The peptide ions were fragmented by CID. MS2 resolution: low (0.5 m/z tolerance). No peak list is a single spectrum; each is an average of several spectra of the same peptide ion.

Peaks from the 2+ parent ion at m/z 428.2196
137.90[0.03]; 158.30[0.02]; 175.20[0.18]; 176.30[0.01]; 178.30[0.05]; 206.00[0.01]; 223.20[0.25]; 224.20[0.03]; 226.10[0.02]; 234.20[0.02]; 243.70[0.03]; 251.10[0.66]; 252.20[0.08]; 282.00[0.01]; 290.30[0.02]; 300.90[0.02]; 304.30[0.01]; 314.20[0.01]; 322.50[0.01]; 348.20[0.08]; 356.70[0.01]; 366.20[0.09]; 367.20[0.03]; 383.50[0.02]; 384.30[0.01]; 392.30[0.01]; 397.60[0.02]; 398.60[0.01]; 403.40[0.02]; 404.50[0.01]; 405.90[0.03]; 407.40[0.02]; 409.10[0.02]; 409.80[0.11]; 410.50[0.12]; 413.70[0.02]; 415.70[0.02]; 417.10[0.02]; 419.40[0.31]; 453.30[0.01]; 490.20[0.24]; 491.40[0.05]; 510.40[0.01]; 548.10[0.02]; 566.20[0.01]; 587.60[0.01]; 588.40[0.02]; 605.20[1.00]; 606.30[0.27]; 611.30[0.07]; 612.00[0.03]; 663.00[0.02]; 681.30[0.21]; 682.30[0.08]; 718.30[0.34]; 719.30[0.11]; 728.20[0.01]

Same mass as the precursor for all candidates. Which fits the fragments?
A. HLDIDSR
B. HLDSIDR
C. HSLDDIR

The answer is B, HLDSIDR. A count of matched b and y ions gives 7 for A, 11 for B and 5 for C.

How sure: 99%
What each peak is: y1 +R = 175.20, y4 +SID = 490.20, y5 +D = 605.20, y6 +L = 718.30, b2 +HL = 251.10, b3 +D = 366.20, b6 +SID = 681.30, b3-18 = 348.20, a2 = 223.20, prec-18^2 = 419.40, b3 iso1 = 367.20, y4 iso1 = 491.40, y5 iso1 = 606.30, b6 iso1 = 682.30, y6 iso1 = 719.30